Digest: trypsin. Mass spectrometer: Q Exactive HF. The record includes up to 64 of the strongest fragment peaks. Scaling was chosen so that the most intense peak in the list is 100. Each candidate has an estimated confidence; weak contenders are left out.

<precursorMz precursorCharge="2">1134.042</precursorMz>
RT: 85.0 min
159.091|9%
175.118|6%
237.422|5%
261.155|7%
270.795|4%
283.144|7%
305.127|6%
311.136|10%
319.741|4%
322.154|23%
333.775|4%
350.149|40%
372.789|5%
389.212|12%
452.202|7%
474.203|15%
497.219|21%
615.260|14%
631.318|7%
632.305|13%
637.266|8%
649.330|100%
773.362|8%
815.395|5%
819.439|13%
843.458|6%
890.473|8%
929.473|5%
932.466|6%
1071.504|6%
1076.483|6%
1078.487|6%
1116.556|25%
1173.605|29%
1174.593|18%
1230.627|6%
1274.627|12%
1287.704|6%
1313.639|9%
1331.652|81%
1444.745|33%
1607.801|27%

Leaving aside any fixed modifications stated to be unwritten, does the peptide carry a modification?
The answer is no.

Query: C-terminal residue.
It is lysine (K).

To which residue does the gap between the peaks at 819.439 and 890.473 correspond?
It works out to 71.034, which fits alanine (A) (residue mass 71.037).

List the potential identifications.
WYFYYLGTGPEAGLPYGANK
P(correct): 99%

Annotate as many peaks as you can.
y6 = 649.330; y14 = 1331.652; b2 = 350.149; y15 = 1444.745; y12 = 1173.605; y16 = 1607.801; y11 = 1116.556; a2 = 322.154; b3 = 497.219; internal YFY = 474.203; y6-NH3 = 632.305; y8 = 819.439; y4 = 389.212; y13 = 1274.627; internal YF = 311.136; immonium W = 159.091; y14-H2O = 1313.639; internal YFYY = 637.266; y9 = 890.473; y2 = 261.155; internal YF-CO = 283.144; b8-H2O = 1076.483